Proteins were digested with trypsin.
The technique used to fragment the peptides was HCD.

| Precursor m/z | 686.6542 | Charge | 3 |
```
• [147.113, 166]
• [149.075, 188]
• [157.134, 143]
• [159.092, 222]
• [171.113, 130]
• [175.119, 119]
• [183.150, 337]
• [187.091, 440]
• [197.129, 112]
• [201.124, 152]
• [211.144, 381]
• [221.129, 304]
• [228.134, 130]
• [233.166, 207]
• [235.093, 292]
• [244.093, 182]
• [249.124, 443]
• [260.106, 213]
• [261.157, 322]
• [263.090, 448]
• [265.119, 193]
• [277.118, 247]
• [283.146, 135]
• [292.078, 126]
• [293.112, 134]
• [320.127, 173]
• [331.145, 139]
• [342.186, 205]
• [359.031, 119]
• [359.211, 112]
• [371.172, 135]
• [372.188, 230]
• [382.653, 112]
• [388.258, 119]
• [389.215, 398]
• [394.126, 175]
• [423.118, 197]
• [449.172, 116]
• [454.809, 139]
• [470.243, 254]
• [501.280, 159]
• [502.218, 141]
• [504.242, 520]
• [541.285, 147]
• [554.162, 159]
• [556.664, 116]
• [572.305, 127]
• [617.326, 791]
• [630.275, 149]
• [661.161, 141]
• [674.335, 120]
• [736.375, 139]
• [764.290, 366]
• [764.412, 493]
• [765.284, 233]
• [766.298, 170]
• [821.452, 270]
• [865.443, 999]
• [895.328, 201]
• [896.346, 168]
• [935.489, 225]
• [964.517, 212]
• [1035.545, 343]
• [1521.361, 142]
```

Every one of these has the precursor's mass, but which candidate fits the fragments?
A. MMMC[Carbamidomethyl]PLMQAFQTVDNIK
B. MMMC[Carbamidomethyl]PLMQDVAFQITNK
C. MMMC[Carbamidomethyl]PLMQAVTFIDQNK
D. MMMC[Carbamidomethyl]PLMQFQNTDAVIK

(C)

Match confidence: 99%
Interpreted peaks:
ion	m/z
y1	147.11
a2	235.09
y2	261.16
b2	263.09
int. MQA	331.15
int. PLM	342.19
int. C[Carbamidomethyl]PL	371.17
y3-NH3	372.19
y3	389.22
b3	394.13
int. MMC[Carbamidomethyl]	423.12
int. PLMQ	470.24
int. MC[Carbamidomethyl]PL	502.22
y4	504.24
b4	554.16
y5	617.33
b6	764.29
y7	865.44
b7	895.33
y8	964.52
y9	1035.55